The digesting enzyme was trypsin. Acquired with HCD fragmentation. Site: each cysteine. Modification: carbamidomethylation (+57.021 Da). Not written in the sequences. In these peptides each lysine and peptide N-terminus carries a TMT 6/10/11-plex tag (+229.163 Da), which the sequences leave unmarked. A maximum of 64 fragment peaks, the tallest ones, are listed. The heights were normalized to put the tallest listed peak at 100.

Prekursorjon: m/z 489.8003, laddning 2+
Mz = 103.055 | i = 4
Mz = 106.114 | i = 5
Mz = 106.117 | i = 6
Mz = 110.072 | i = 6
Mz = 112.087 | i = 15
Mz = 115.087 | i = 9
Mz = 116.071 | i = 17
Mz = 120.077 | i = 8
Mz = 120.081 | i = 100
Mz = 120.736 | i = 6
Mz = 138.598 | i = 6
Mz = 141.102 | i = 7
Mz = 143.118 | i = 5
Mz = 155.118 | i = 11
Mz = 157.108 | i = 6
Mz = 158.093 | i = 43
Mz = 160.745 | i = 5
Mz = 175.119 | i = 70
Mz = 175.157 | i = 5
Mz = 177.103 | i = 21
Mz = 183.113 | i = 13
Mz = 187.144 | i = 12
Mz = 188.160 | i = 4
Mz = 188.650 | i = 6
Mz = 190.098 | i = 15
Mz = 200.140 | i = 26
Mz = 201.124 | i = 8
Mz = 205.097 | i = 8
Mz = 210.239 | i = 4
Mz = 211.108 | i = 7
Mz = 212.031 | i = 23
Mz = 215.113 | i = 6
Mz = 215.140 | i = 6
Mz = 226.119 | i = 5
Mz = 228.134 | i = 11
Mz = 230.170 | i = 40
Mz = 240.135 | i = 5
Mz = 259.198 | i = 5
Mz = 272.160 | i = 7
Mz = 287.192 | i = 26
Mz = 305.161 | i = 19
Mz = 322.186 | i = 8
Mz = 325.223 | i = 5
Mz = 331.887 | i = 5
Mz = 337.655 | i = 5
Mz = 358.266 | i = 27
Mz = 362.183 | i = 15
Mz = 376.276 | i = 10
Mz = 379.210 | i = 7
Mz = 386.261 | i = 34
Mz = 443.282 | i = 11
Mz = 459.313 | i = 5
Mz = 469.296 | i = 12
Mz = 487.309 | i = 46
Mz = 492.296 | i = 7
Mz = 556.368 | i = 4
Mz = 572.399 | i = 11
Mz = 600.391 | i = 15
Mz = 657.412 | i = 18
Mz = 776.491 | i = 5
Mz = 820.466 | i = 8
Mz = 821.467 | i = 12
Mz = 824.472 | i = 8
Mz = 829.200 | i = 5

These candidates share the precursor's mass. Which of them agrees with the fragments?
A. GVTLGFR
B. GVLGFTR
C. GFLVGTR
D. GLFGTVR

GVTLGFR, candidate A.

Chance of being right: 99%
Annotated peaks: 175.119 (y1); 322.186 (y2); 379.210 (y3); 492.296 (y4); 287.192 (b1); 386.261 (b2); 487.309 (b3); 600.391 (b4); 657.412 (b5); 157.108 (y1-H2O); 158.093 (y1-NH3); 305.161 (y2-NH3); 362.183 (y3-NH3); 469.296 (b3-H2O); 259.198 (a1); 358.266 (a2); 459.313 (a3); 572.399 (a4); 177.103 (internal-GF-CO); 183.113 (internal-VT-H2O); 187.144 (internal-TL-CO); 201.124 (internal-VT); 205.097 (internal-GF); 215.140 (internal-TL); 272.160 (internal-TLG); 112.087 (Imm-R-NH3); 120.081 (Imm-F); 230.170 (intact tag)